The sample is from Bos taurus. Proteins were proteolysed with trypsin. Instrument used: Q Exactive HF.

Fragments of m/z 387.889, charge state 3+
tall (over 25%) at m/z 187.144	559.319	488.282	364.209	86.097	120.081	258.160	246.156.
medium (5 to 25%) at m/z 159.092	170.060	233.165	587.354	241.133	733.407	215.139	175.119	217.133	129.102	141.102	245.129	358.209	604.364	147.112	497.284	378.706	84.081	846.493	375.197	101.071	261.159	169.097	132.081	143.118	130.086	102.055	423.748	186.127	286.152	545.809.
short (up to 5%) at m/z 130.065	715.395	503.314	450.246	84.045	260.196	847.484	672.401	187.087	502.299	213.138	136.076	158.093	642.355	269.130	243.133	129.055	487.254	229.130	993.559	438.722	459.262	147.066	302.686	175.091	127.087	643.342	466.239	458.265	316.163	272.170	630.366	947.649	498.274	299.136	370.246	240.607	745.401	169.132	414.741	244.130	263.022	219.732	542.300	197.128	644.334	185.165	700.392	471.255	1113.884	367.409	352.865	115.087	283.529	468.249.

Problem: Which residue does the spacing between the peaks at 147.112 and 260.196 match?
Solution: The residue matching the gap of 113.084 is leucine or isoleucine (L/I), residue mass 113.084.

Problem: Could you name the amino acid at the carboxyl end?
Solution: It is lysine (K).

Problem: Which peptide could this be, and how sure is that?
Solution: APFLETDKLK
Posterior probability: 0.99

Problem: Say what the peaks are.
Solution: 84.045 (imm(E-H2O)), 84.081 (imm(K-NH3)), 86.097 (imm(L/I)), 102.055 (imm(E)), 120.081 (imm(F)), 129.102 (y1-H2O), 130.086 (y1-NH3), 141.102 (a2), 147.112 (y1), 169.097 (b2), 260.196 (y2), 302.686 (y5 2+), 316.163 (b3), 358.209 (internal-PFL), 364.209 (y9 3+), 414.741 (y7-H2O 2+), 423.748 (y7 2+), 487.254 (internal-PFLE), 488.282 (y8-H2O 2+), 497.284 (y8 2+), 503.314 (y4), 545.809 (y9 2+), 604.364 (y5), 715.395 (y6-H2O), 733.407 (y6), 846.493 (y7), 993.559 (y8)